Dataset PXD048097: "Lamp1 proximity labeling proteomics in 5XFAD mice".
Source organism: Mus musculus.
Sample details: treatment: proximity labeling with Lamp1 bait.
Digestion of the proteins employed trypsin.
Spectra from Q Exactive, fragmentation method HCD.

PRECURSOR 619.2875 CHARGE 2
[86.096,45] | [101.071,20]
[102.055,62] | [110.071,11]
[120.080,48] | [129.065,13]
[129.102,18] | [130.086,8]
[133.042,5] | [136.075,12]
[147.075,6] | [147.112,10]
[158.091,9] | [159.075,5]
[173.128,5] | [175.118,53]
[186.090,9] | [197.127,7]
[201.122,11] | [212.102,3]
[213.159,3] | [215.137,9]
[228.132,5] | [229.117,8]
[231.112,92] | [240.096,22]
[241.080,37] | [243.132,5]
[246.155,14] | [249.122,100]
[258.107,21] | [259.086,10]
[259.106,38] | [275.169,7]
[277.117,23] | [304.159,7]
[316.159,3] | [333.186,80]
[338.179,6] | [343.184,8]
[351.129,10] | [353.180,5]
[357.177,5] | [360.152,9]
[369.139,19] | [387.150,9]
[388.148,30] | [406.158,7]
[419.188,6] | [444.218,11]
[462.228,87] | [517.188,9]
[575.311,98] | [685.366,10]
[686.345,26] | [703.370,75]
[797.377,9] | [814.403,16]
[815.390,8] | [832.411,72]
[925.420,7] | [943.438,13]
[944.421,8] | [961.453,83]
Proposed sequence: EFQ(deam)EQLESAR, very strong, 99%
Modified residues: deamidation on Q3
Calculated monoisotopic mass: 1236.5622 Da
Precursor error: -1.5 ppm
Intensity explained: 76%
Backbone bonds with an ion: 8 of 9
Protein match: Methylcrotonoyl-CoA carboxylase subunit alpha, mitochondrial (Mccc1, Q99MR8)
Protein positions: 219-228
Species: Mus musculus
Peak assignments:
[86.096,45] (L/I immonium) | [101.071,20] (Q immonium)
[102.055,62] (a(1)) | [110.071,11] (?)
[120.080,48] (F immonium) | [129.065,13] (?)
[129.102,18] (?) | [130.086,8] (?)
[133.042,5] (?) | [136.075,12] (?)
[147.075,6] (?) | [147.112,10] (?)
[158.091,9] (y(1)-17) | [159.075,5] (int(SA))
[173.128,5] (?) | [175.118,53] (y(1))
[186.090,9] (?) | [197.127,7] (?)
[201.122,11] (?) | [212.102,3] (?)
[213.159,3] (?) | [215.137,9] (int(LE-28))
[228.132,5] (?) | [229.117,8] (?)
[231.112,92] (?) | [240.096,22] (int(EQ-18))
[241.080,37] (?) | [243.132,5] (int(LE))
[246.155,14] (y(2)) | [249.122,100] (a(2))
[258.107,21] (int(EQ)) | [259.086,10] (?)
[259.106,38] (b(2)-18) | [275.169,7] (?)
[277.117,23] (b(2)) | [304.159,7] (?)
[316.159,3] (y(3)-17) | [333.186,80] (y(3))
[338.179,6] (?) | [343.184,8] (y(6)-18(2+))
[351.129,10] (?) | [353.180,5] (?)
[357.177,5] (?) | [360.152,9] (?)
[369.139,19] (int(Q(deam)EQ-18)) | [387.150,9] (int(Q(deam)EQ))
[388.148,30] (b(3)-18) | [406.158,7] (b(3))
[419.188,6] (?) | [444.218,11] (y(4)-18)
[462.228,87] (y(4)) | [517.188,9] (b(4)-18)
[575.311,98] (y(5)) | [685.366,10] (?)
[686.345,26] (y(6)-17) | [703.370,75] (y(6))
[797.377,9] (?) | [814.403,16] (y(7)-18)
[815.390,8] (y(7)-17) | [832.411,72] (y(7))
[925.420,7] (?) | [943.438,13] (y(8)-18)
[944.421,8] (y(8)-17) | [961.453,83] (y(8))